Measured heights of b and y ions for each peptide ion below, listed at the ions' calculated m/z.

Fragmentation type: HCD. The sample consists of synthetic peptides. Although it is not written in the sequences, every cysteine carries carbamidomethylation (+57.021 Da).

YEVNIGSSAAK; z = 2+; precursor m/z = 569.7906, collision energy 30
147.113 7 y1
218.150 5 y2
289.187 3 y3
293.113 100 b2
376.219 6 y4
392.182 11 b3
423.738 1 y9++
463.251 8 y5
506.225 10 b4
520.273 76 y6
619.309 5 b5
633.357 31 y7
747.400 65 y8
846.468 86 y9
975.511 16 y10
992.468 1 b10

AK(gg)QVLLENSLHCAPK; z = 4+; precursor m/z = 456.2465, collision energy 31
147.113 14 y1
221.624 3 b3++
244.166 50 y2
306.650 5 y5++
314.182 28 b2
315.203 11 y3
363.192 4 y6++
406.708 12 y7++
442.241 79 b3
463.729 37 y8++
475.233 28 y4
528.251 51 y9++
541.309 83 b4
584.793 100 y10++
612.292 46 y5
641.335 33 y11++
654.393 21 b5
690.869 4 y12++
725.376 16 y6
812.408 20 y7
926.451 39 y8
1055.494 20 y9
1168.578 4 y10

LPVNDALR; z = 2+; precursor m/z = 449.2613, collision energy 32
175.119 9 y1
211.144 12 b2
288.203 2 y2
310.213 1 b3
359.240 21 y3
392.719 93 y7++
474.267 11 y4
588.310 100 y5
687.378 75 y6
784.431 42 y7

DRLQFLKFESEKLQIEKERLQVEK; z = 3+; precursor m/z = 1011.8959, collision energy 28
147.113 13 y1
276.155 7 y2
375.224 13 y3
503.282 7 y4
616.366 7 y5
697.359 7 b11++
756.941 20 y12++
761.407 67 b12++
772.468 13 y6
773.430 13 b6
817.949 60 b13++
820.988 20 y13++
881.978 47 b14++
901.510 27 y7
929.026 20 y15++
938.520 60 b15++
1003.041 100 b16++
1029.605 20 y8
1067.089 27 b17++
1131.610 20 b18++
1158.648 27 y9
1271.732 20 y10
1399.790 13 y11

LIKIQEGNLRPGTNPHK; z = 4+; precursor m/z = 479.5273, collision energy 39
147.113 61 y1
191.116 3 y3++
227.175 13 b2
284.172 34 y2
355.270 32 b3
381.224 77 y3
453.749 6 y8++
468.354 6 b4
495.267 5 y4
510.291 11 y9++
520.946 6 y14+++
563.645 21 y15+++
567.312 13 y10++
590.332 3 b16+++
595.823 56 y11++
596.315 37 y5
601.339 4 y16+++
653.337 11 y6
660.344 51 y12++
724.374 72 y13++
750.389 53 y7
780.916 100 y14++
844.963 9 y15++
906.490 7 y8
1019.574 6 y9
1190.639 12 y11
1319.682 17 y12
1447.740 3 y13

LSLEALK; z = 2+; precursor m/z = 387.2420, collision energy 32
147.113 32 y1
201.123 35 b2
260.197 32 y2
331.234 43 y3
460.277 33 y4
573.361 36 y5
660.393 100 y6

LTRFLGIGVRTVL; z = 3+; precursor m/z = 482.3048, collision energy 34
132.102 13 y1
371.240 7 b3
488.319 8 y4
518.309 7 b4
557.348 8 b10++
587.388 10 y5
607.872 12 b11++
615.888 5 y11++
631.393 6 b5
644.409 100 y6
657.406 7 b12++
666.411 20 y12++
688.414 68 b6
757.493 5 y7
801.498 3 b7
814.515 10 y8
858.520 3 b8

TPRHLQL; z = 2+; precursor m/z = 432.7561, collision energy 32
132.102 10 y1
199.108 2 b2
246.638 14 b4++
260.160 11 y2
303.180 16 b5++
355.209 20 b3
367.209 44 b6++
382.232 12 y6++
492.268 100 b4
510.303 3 y4
605.352 83 b5
666.405 7 y5
733.410 11 b6
763.457 10 y6

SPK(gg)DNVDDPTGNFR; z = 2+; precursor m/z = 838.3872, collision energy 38
175.119 4 y1
185.092 3 b2
322.187 2 y2
427.230 16 b3
436.230 1 y3
493.252 5 y4
542.257 3 b4
594.299 2 y5
656.300 2 b5
691.352 100 y6
755.368 2 b6
794.871 2 y13++
806.379 12 y7
921.406 13 y8
1020.474 6 y9
1134.517 11 y10
1249.544 15 y11
1491.682 3 y12

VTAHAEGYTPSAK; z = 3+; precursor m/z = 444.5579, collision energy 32
147.113 17 y1
201.123 9 b2
201.621 12 y4++
218.150 20 y2
252.145 3 y5++
305.182 20 y3
402.235 100 y4
409.219 5 b4
465.719 1 b9++
480.257 5 b5
503.282 21 y5
530.757 75 y10++
557.762 1 b11++
566.275 15 y11++
609.299 5 b6
616.799 36 y12++
666.321 20 b7
723.367 21 y7
829.384 10 b8
852.410 24 y8
923.447 43 y9
1060.506 3 y10

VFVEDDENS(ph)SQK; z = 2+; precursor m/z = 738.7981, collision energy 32
147.113 18 y1
247.144 100 b2
275.171 10 y2
346.213 11 b3
643.245 6 y5
772.287 5 y6
887.314 14 y7
1002.341 17 y8
1131.384 18 y9
1230.452 25 y10

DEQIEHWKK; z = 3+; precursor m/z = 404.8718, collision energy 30
147.113 100 y1
245.077 48 b2
275.208 26 y2
299.677 21 y4++
364.198 42 y5++
373.135 12 b3
420.740 71 y6++
461.287 55 y3
484.769 23 y7++
549.291 18 y8++
598.346 38 y4
727.389 46 y5
840.473 15 y6